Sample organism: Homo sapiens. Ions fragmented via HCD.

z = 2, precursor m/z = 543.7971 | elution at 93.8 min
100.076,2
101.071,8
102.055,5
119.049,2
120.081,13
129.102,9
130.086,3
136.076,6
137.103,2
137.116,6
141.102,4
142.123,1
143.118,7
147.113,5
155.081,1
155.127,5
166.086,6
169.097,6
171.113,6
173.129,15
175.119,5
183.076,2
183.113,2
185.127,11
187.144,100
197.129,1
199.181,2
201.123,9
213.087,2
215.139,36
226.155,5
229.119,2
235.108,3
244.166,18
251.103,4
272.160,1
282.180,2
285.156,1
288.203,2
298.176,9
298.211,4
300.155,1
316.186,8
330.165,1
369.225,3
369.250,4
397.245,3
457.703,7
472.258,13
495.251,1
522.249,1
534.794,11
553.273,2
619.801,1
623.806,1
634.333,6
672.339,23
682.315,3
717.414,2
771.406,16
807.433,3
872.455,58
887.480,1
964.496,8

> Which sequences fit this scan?
TLTVEAPMPK [very strong, 99%]

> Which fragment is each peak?
- immonium E, 102.055
- y1-H2O, 129.102
- y1-NH3, 130.086
- int. AP-CO, 141.102
- y1, 147.113
- int. AP, 169.097
- int. TV-CO, 173.129
- int. TV-H2O, 183.113
- a2, 187.144
- b2-H2O, 197.129
- int. TV, 201.123
- b2, 215.139
- y2-H2O, 226.155
- int. VE, 229.119
- y2, 244.166
- b3-H2O, 298.176
- int. VEA, 300.155
- b3, 316.186
- int. TVE, 330.165
- b4-H2O, 397.245
- y4, 472.258
- precursor-H2O++, 534.794
- y6, 672.339
- y7, 771.406
- y8, 872.455

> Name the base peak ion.
The ion observed at m/z 187.144 is a2. It represents the first 2 residues (TL), charge 1+, minus CO.

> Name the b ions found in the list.
b2 and b3.